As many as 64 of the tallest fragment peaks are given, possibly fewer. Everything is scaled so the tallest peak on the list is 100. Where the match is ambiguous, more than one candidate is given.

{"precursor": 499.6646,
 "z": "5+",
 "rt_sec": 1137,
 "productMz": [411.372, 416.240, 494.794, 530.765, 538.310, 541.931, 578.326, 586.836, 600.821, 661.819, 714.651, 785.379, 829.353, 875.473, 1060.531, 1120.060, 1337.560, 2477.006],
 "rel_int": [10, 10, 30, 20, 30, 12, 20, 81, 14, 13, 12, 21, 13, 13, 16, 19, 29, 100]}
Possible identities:
* FKERVVDEGFDPSYGARPLRR (possible, 60%)
Fragment assignments: 494.794 y8(2+), 538.310 y9(2+), 586.836 y10(2+), 1060.531 b9, 530.765 b9(2+), 661.819 b11(2+), 578.326 y10-17(2+)

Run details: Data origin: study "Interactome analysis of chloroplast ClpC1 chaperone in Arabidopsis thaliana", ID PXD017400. Sample source (organism): Arabidopsis thaliana. The sample: material: rosette leaf, StrepTactin affinity eluate. Digestion was done with trypsin. MS instrument: Q Exactive.